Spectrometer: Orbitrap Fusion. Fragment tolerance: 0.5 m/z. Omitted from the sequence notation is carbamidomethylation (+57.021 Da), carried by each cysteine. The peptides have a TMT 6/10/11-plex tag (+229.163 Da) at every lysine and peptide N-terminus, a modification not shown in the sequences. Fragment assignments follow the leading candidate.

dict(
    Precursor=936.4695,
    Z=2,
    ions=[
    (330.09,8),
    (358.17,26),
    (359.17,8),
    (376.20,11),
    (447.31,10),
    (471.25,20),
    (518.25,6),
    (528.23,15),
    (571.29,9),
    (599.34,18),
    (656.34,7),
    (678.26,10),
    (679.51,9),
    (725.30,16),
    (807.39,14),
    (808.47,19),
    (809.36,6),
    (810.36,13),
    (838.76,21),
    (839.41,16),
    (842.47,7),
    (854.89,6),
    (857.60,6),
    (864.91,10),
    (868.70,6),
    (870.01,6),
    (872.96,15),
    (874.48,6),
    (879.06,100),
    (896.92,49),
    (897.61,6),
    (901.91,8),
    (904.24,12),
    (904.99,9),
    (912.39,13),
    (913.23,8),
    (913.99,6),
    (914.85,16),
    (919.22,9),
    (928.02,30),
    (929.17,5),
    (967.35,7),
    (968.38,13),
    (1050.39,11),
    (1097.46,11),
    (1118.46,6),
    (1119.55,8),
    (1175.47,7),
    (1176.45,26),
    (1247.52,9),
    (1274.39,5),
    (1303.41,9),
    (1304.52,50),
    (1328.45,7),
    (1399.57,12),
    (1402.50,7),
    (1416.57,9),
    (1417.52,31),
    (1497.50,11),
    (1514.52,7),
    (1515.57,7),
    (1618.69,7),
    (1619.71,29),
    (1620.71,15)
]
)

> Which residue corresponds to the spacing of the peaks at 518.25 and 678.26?
The match is cysteine (C) with carbamidomethylation: gap 160.01, residue mass 160.03.

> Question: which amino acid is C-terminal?
Lysine (K).

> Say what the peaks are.
376.20 is y1 +K; 447.31 is y2 +A; 518.25 is y3 +A; 678.26 is y4 +C; 807.39 is y5 +E; 1514.52 is y12; 358.17 is b1 +Q; 471.25 is b2 +L; 528.23 is b3 +G; 599.34 is b4 +A; 656.34 is b5 +G; 1118.46 is y8-H3PO4; 1175.47 is y9-H3PO4; 1416.57 is y12-H3PO4; 725.30 is b6-H3PO4; 967.35 is b8-H3PO4; 1176.45 is b9-H2O; 330.09 is a1; 571.29 is a4; 1515.57 is y12 M+1

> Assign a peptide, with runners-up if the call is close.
{"QLGAGS[Phospho]IEECAAK": "almost certain"}

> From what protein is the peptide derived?
Plasminogen (PLG, P00747), residues 40 to 52.

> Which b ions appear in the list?
b1, b2, b3, b4 and b5.

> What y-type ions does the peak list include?
y1, y2, y3, y4, y5 and y12.